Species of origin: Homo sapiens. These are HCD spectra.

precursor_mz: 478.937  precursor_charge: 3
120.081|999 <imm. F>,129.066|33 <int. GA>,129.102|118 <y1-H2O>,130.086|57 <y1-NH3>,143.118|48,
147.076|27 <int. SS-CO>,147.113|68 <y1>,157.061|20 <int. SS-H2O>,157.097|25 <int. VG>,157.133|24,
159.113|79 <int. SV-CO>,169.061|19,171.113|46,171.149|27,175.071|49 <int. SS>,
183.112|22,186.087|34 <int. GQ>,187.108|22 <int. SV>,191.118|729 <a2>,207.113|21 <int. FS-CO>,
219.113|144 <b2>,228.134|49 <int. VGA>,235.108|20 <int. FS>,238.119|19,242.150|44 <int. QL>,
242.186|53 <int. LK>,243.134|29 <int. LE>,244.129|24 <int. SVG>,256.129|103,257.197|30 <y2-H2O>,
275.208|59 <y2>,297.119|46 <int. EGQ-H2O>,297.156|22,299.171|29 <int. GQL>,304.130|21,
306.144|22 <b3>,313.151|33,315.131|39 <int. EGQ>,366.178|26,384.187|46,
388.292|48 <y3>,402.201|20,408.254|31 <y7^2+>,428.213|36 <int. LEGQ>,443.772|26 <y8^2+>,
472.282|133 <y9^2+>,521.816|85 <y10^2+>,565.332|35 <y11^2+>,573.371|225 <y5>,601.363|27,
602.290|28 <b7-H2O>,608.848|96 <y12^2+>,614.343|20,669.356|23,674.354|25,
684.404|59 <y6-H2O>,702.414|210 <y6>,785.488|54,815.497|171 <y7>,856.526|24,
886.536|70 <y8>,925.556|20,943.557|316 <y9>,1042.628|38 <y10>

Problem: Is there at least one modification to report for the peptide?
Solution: No, none.

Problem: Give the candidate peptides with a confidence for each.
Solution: AFSSVGALEGQLKK, 99%

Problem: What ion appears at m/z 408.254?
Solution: The ion y7^2+ accounts for m/z 408.254: the last 7 residues (LEGQLKK), charge 2+.